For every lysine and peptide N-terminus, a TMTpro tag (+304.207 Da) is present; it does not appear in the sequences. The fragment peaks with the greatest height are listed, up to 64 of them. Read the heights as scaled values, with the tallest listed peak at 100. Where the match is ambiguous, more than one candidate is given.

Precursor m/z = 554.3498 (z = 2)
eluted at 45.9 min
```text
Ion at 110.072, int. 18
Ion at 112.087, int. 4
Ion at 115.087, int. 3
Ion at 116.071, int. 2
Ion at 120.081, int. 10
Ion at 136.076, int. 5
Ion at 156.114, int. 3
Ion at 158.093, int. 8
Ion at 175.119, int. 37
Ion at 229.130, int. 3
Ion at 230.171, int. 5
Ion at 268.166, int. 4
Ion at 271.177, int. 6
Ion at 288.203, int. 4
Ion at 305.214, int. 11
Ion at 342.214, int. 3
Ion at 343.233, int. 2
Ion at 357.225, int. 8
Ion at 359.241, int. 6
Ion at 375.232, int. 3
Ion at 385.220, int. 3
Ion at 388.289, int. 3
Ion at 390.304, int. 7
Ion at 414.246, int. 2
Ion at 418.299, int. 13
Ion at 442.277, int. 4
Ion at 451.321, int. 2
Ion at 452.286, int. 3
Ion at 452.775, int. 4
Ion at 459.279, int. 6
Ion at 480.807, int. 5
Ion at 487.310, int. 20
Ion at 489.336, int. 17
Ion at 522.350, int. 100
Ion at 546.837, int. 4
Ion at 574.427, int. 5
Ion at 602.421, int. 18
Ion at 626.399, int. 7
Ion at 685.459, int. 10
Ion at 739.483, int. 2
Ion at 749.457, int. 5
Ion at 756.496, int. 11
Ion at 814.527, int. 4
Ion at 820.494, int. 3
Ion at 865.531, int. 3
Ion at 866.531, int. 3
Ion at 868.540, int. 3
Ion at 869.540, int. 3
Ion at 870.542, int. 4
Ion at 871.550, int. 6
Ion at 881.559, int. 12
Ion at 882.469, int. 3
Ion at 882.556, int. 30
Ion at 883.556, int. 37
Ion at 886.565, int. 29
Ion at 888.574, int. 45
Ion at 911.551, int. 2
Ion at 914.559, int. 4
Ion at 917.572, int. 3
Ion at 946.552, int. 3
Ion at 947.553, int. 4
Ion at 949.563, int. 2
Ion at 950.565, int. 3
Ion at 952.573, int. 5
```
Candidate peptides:
#1 LALM[Oxidation]ALR, probability 99%
Elemental formula: C43[13C]7H91N11[15N]2O12S | Calculated mass: 1106.6806 Da | Cleavages seen: 6 of 6 | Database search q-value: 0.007 | Protein: Cytochrome P450 2J5 (Cyp2j5, O54749) | Protein positions: 140-146 | Order not shown by the fragments: none
Explained peaks:
* 522.350 = prec-CH4SO(2+)
* 175.119 = y1
* 602.421 = b3
* 489.336 = b2
* 418.299 = b1
* 305.214 = whole tag
* 756.496 = b5-CH4SO
* 685.459 = b4-CH4SO
* 158.093 = y1-NH3
* 390.304 = a1
* 626.399 = y6-CH4SO
* 271.177 = y2-NH3
* 359.241 = y3
* 574.427 = a3
* 749.457 = b4
* 288.203 = y2
* 442.277 = y4-CH4SO
* 112.087 = immonium R-NH3
* 342.214 = y3-NH3
* 820.494 = b5

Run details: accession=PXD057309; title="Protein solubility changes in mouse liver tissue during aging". The origin of the sample is Mus musculus. Liver fractions run on short gels, in-gel trypsin digestion, TMT 18-plex labelling, pooled, basic pH reverse-phase offline fractionation, nano C18 acidic LC-MS/MS (90 min) in data-dependent HCD mode. Sample details: run type: fraction series; material: liver; fraction: 15. Protein digestion was performed with trypsin. Fragment spectra were generated by HCD and measured on Orbitrap Exploris 480.